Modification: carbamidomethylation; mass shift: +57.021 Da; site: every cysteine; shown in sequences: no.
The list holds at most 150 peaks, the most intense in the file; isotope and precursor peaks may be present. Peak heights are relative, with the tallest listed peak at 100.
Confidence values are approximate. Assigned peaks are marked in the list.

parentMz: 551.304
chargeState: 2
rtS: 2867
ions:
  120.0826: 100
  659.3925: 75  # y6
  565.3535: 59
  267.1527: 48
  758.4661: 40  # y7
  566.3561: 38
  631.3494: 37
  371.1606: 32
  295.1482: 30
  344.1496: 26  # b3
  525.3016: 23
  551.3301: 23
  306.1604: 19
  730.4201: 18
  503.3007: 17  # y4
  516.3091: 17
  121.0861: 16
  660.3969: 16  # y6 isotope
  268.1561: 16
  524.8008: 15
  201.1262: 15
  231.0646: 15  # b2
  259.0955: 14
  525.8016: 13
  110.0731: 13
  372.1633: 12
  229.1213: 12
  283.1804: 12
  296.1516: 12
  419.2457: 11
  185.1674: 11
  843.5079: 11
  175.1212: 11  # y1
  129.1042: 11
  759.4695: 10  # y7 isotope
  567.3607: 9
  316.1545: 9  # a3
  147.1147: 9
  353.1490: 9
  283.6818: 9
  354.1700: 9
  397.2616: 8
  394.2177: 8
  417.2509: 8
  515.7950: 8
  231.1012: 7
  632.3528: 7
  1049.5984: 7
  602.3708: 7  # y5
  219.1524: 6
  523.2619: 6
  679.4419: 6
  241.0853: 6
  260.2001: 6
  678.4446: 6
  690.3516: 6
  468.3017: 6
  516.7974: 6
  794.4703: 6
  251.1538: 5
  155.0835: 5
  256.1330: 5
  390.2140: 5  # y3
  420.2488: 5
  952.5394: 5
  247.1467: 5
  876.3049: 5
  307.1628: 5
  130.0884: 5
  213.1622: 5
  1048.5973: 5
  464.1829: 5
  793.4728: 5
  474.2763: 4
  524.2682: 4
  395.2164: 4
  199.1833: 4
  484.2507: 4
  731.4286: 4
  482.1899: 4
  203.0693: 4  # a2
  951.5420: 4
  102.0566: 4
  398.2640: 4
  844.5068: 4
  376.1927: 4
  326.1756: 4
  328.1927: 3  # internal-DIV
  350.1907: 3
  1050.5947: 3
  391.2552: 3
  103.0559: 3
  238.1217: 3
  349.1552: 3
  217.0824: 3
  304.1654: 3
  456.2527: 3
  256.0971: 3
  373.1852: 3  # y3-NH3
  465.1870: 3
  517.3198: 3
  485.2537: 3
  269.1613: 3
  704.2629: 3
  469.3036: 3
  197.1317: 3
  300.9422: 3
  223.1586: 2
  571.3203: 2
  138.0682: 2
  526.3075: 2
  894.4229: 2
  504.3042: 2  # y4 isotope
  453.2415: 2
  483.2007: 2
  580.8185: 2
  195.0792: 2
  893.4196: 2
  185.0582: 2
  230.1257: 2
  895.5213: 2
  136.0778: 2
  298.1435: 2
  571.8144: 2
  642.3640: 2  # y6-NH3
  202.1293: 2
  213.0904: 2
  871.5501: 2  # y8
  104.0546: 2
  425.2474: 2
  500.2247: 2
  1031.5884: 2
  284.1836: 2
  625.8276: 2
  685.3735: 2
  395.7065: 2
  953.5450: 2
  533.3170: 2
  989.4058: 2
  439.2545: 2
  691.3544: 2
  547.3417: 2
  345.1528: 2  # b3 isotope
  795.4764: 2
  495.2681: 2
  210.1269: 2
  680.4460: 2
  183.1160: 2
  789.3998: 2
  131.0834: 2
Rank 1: DDIVGVLNTR
Estimated probability: 0.99
PTMs: none | Formula: C46H80N14O17 | Calculated monoisotopic mass: 1100.5826 Da | Precursor neutral mass: 1100.593 Da

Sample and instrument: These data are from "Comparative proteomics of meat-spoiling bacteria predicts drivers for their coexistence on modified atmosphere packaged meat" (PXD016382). Conditions of this sample: material: bacterial cells; medium: meat simulation medium; time: exponential growth phase. Digested with trypsin. Setup: Q Exactive HF-X, HCD.